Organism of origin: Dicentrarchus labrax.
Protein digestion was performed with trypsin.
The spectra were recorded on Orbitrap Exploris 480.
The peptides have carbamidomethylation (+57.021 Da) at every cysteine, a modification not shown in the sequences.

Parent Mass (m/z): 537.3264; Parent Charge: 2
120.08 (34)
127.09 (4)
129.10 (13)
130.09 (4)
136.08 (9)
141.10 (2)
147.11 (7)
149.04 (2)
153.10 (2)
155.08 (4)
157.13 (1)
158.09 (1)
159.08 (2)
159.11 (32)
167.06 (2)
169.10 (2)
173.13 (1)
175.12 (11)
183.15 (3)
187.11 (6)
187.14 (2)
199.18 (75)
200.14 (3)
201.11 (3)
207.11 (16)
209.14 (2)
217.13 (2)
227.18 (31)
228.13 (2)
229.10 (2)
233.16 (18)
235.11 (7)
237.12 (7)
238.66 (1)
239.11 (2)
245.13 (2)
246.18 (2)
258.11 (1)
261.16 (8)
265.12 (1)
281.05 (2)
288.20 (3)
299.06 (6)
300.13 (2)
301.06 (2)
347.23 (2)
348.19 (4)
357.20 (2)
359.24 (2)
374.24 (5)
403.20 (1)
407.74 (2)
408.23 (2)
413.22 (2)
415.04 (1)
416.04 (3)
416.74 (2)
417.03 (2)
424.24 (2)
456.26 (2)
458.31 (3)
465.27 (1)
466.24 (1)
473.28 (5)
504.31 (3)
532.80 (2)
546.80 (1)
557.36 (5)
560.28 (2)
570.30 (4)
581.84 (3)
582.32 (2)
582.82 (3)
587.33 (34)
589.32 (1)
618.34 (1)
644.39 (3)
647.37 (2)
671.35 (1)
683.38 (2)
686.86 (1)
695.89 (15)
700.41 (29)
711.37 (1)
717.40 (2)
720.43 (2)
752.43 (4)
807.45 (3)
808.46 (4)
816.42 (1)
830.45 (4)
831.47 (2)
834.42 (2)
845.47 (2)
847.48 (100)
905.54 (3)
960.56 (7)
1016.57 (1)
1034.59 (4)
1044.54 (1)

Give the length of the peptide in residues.
Peptide length = 9 residues.

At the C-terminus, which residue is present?
Arginine, written R.

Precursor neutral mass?
First m/z − 1.00728, then × 2: 1072.638 Da.

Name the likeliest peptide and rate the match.
LIFLNNALR - 0.99

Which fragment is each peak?
120.08 [Imm-F] | 158.09 [y1-NH3] | 175.12 [y1] | 199.18 [a2] | 200.14 [int. LN-CO] | 227.18 [b2] | 228.13 [int. LN] | 233.16 [int. IF-CO] | 261.16 [int. IF] | 288.20 [y2] | 300.13 [int. NNA] | 359.24 [y3] | 374.24 [b3] | 413.22 [int. LNNA] | 424.24 [y7(2+)] | 456.26 [y4-NH3] | 473.28 [y4] | 570.30 [y5-NH3] | 587.33 [y5] | 683.38 [y6-NH3] | 700.41 [y6] | 830.45 [y7-NH3] | 847.48 [y7] | 960.56 [y8]

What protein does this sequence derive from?
LRRCT domain-containing protein (A0A8P4KES8), residues 84 to 92.

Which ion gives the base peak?
The identity of the m/z 847.48 peak is y7: the last 7 residues (FLNNALR), charge 1+.

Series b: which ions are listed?
b2 and b3.

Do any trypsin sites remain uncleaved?
Zero missed sites.